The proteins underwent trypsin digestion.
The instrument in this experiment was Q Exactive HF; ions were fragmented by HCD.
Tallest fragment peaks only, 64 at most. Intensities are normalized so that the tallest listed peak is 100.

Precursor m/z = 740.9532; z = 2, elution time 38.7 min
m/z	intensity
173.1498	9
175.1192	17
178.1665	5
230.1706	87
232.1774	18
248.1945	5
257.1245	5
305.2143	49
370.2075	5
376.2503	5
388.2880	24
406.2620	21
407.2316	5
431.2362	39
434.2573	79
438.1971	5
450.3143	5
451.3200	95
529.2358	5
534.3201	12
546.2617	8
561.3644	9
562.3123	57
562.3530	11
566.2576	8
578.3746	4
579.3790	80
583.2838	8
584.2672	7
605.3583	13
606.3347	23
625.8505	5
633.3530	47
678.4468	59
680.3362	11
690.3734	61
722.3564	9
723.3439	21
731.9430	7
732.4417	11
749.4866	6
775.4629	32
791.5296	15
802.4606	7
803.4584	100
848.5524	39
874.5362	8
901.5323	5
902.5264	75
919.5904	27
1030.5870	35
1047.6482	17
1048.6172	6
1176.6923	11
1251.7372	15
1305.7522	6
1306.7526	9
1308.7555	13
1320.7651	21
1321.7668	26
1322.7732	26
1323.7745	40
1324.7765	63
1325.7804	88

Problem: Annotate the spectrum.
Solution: 451.32: y1, 579.38: y2, 678.45: y3, 791.53: y4, 848.55: y5, 919.59: y6, 1047.65: y7, 434.26: b1, 562.31: b2, 633.35: b3, 690.37: b4, 803.46: b5, 902.53: b6, 1030.59: b7, 561.36: y2-H2O, 562.35: y2-NH3, 406.26: a1, 534.32: a2, 605.36: a3, 775.46: a5, 874.54: a6, 731.94: parent-H2O++, 732.44: parent-NH3++, 257.12: int QAG, 370.21: int QAGL, 305.21: tag ion

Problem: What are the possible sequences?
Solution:
* [+304.2071]-EQAGLVQK[+304.2071]: very strong

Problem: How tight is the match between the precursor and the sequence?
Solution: Referenced to the computed m/z of 740.9526, the error is +0.8 ppm.

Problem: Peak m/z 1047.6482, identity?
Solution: The ion at m/z 1047.6482 is y7, corresponding to the last 7 residues (QAGLVQK), charge 1+.

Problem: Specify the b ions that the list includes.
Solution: b1, b2, b3, b4, b5, b6 and b7.

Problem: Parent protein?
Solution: 2-oxoglutarate dehydrogenase, mitochondrial (At3g55410, F4IWV2), residues 1002 to 1009; number of other genes with the same peptide: 2.